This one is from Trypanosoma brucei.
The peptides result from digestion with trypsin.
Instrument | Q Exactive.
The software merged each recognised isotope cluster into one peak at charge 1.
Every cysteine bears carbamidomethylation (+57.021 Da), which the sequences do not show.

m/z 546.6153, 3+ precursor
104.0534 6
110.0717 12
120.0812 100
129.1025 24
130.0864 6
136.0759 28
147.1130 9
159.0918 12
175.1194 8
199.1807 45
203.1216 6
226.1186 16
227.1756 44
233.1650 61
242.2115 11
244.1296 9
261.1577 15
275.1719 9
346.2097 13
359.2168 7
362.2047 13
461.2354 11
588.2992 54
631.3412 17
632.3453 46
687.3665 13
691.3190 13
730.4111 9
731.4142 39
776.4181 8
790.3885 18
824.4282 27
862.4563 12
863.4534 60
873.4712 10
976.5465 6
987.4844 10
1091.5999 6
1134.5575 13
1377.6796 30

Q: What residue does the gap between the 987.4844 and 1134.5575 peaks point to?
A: They sit 147.0731 apart, and that matches phenylalanine (F) (residue mass 147.0684).

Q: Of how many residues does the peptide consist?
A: Residue count: 14.

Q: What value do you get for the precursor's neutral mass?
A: It is 1636.824 Da, since (m/z − 1.00728) × 3 gives that value.

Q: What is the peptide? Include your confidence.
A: FIGSVFYHVPETNK
Confidence: high

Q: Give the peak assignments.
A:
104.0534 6 unassigned
110.0717 12 imm(H)
120.0812 100 imm(F)
129.1025 24 y1-H2O
130.0864 6 y1-NH3
136.0759 28 imm(Y)
147.1130 9 y1
159.0918 12 unassigned
175.1194 8 unassigned
199.1807 45 unassigned
203.1216 6 unassigned
226.1186 16 unassigned
227.1756 44 unassigned
233.1650 61 a2
242.2115 11 unassigned
244.1296 9 y2-NH3
261.1577 15 b2
275.1719 9 unassigned
346.2097 13 unassigned
359.2168 7 unassigned
362.2047 13 y3
461.2354 11 unassigned
588.2992 54 y5
631.3412 17 unassigned
632.3453 46 unassigned
687.3665 13 y6
691.3190 13 unassigned
730.4111 9 unassigned
731.4142 39 unassigned
776.4181 8 unassigned
790.3885 18 unassigned
824.4282 27 y7
862.4563 12 unassigned
863.4534 60 unassigned
873.4712 10 unassigned
976.5465 6 unassigned
987.4844 10 y8
1091.5999 6 unassigned
1134.5575 13 y9
1377.6796 30 b12

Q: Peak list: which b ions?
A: b2 and b12.